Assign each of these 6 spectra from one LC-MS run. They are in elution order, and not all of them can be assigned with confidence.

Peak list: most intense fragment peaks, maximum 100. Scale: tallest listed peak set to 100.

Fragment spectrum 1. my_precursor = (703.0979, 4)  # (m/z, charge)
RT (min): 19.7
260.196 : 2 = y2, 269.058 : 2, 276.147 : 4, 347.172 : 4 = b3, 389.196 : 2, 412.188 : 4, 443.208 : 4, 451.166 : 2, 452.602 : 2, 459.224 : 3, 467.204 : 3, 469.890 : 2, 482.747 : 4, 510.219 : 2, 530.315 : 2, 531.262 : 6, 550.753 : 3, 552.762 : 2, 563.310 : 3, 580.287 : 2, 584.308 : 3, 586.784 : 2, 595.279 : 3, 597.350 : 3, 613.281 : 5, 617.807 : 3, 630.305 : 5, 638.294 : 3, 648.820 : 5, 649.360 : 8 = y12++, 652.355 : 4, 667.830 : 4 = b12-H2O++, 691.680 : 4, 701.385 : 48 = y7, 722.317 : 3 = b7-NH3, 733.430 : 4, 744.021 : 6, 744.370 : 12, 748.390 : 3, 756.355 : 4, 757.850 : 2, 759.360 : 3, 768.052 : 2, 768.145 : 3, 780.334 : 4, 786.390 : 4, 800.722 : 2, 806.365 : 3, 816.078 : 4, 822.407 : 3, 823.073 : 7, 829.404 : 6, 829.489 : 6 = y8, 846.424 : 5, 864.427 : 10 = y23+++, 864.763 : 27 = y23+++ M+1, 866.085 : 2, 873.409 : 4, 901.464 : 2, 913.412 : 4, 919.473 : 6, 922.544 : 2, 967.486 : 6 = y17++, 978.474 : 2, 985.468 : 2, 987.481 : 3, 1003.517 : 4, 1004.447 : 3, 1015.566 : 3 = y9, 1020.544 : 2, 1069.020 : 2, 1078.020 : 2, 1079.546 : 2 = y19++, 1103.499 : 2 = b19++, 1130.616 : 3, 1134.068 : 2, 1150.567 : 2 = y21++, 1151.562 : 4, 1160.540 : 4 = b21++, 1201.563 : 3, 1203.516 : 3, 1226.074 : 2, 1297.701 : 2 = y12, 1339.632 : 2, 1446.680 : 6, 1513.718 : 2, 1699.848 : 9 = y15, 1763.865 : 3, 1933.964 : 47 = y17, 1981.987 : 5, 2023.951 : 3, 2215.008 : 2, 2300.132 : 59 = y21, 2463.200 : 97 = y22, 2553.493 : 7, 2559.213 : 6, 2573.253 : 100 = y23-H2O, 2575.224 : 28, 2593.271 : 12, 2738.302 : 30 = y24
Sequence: AFQYAASHPHE(+14.02)VC(+57.02)PANWKPGGETIK - 0.85
Cleavages seen: 14 of 24
Protein: thioredoxin-dependent peroxiredoxin (L914_05607, W2NQV9)
Organism: Phytophthora nicotianae
Observed mass: 2808.362 Da
Order taken from the database: S7-H8, P9-H10, E11-C13, P14-N16, E22-T23, I24-K25

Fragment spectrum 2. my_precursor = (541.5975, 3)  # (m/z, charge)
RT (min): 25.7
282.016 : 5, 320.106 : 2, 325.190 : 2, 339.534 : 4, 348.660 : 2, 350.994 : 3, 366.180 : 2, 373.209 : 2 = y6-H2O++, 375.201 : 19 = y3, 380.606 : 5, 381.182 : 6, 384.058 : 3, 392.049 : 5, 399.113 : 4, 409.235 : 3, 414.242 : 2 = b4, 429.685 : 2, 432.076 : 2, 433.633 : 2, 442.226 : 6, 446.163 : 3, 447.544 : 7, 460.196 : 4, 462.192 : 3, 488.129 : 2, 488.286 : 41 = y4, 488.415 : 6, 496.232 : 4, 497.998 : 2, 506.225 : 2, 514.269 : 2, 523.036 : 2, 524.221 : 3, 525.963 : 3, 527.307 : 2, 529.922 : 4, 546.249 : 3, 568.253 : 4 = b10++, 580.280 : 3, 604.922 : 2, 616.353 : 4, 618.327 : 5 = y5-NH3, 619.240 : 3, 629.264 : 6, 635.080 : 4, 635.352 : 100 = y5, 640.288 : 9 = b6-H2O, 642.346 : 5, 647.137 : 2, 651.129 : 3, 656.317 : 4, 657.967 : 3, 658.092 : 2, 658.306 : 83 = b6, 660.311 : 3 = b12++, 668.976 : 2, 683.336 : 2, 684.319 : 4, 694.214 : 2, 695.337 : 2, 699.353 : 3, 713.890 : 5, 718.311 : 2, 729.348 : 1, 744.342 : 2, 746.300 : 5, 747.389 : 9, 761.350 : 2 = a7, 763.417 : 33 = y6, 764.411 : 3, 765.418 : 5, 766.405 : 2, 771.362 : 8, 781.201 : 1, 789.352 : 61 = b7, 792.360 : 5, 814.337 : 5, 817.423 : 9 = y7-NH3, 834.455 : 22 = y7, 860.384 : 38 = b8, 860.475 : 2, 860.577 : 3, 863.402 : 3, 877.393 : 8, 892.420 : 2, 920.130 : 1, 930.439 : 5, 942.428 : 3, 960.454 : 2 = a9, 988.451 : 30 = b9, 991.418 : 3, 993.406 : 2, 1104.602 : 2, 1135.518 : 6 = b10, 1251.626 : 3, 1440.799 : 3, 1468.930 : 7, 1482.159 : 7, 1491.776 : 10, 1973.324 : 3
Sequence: AKAE(+14.02)EDMAQFLAER - 0.45 or AK(+14.02)AEEDMAQFLAER - 0.30 or AKAEE(+14.02)DMAQFLAER - 0.10 or AKAEED(+14.02)MAQFLAER - 0.05
Protein: Clathrin light chain (AM587_10017172, W2IVN8)
Organism: Phytophthora nicotianae
Observed mass: 1621.771 Da

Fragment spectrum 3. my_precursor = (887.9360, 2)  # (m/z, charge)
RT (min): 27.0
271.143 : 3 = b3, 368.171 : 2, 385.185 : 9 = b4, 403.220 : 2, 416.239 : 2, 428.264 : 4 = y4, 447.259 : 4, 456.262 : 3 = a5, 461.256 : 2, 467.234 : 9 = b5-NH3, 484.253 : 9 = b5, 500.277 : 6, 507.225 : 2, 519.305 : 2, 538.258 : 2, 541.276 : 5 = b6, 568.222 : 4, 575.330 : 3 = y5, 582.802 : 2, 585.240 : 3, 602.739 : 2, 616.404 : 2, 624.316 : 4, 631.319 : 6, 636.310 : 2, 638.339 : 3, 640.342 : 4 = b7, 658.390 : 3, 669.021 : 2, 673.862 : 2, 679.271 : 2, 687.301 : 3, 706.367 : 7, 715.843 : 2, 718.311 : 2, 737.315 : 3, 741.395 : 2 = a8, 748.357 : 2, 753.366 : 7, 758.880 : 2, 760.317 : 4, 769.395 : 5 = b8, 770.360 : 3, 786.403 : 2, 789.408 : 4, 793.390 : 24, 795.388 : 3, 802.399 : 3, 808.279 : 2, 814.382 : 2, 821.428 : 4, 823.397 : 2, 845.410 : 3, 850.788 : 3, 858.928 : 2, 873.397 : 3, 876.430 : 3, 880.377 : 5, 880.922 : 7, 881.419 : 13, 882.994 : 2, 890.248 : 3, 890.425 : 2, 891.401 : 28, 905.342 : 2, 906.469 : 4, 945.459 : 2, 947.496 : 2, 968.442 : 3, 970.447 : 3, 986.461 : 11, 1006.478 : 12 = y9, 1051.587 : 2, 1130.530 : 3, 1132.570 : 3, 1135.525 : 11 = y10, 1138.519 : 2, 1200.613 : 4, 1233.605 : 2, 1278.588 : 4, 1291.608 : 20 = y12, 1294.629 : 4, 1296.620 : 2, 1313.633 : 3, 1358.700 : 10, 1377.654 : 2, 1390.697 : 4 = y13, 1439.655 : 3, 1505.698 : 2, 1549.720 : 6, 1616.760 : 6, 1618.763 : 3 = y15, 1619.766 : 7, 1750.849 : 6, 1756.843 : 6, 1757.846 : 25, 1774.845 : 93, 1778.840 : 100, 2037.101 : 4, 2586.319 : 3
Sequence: GVNNVGVEGE(+14.02)C(+57.02)AFGVPR - 0.80
Observed mass: 1773.857 Da

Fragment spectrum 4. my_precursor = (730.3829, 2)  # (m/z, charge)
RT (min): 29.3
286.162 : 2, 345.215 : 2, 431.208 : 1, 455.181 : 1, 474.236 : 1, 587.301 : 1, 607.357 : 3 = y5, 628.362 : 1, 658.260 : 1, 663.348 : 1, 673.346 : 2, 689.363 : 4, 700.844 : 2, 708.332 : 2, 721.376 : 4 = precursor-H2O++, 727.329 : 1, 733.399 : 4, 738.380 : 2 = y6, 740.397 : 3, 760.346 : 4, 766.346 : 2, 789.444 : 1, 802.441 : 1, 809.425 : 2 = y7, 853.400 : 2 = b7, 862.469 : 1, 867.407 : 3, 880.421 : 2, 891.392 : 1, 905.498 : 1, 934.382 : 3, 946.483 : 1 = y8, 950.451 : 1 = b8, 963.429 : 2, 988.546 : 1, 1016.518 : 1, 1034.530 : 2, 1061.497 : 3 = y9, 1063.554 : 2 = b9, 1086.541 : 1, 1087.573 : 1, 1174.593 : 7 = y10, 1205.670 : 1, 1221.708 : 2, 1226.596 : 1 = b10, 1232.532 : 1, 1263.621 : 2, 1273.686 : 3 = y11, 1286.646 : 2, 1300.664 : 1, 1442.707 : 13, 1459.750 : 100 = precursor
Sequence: WVLN(+0.98)HAMPIYSK - 0.90
Cleavages seen: 10 of 11
Observed mass: 1458.751 Da
Order taken from the database: S11-K12

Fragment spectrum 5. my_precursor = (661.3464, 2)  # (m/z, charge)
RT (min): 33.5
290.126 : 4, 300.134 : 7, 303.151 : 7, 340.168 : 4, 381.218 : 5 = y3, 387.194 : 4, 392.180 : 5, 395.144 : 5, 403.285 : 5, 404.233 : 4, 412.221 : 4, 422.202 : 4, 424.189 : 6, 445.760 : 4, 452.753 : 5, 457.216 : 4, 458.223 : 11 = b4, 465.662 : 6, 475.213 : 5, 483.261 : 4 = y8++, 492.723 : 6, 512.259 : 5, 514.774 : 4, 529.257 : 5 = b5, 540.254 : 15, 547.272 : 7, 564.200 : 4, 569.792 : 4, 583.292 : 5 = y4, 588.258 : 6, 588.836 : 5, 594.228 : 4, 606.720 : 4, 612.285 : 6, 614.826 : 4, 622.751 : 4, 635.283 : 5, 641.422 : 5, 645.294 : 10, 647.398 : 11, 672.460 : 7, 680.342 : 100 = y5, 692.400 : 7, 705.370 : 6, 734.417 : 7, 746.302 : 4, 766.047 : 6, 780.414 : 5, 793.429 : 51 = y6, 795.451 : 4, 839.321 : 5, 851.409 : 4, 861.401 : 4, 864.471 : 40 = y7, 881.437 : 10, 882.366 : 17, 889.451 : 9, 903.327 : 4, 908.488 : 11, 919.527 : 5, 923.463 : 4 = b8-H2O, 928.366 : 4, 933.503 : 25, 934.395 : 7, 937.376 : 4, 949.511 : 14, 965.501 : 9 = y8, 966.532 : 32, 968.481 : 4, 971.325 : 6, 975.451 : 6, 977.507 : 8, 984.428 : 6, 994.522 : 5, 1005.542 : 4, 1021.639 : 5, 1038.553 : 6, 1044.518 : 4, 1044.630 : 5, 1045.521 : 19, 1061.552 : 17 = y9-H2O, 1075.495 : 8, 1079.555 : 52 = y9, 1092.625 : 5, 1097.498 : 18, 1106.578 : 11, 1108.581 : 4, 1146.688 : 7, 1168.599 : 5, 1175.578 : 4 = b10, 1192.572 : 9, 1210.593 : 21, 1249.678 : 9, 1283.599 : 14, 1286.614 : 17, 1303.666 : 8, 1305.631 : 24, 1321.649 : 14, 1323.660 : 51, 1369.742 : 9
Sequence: EINTALPW(+15.99)FSK - 0.75
Observed mass: 1320.678 Da

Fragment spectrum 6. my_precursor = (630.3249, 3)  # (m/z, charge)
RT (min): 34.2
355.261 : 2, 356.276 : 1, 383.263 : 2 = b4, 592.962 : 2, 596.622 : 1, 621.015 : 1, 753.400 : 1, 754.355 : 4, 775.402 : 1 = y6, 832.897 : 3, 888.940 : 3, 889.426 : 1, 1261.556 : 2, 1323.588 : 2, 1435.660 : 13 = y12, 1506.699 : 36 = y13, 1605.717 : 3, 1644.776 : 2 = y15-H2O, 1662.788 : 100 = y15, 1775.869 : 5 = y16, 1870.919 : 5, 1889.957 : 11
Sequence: LLGVAIN(-17.03)GMFDKEDLDR - 0.35
Observed mass: 1887.953 Da

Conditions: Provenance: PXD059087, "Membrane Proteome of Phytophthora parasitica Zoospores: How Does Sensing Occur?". Taxon: Phytophthora nicotianae. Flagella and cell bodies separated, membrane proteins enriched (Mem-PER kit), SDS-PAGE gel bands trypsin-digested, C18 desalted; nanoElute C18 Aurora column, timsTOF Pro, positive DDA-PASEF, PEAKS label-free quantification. Sample conditions: material: zoospore flagella membrane fraction; time: zoospore stage; medium: V8 liquid medium, then 2% water agar for 7 days, zoospores released in water; extract: membrane-enriched (Mem-PER), SDS-PAGE gel band in-gel tryptic digest. Proteins were subjected to digestion with trypsin. MS instrument: timsTOF Pro.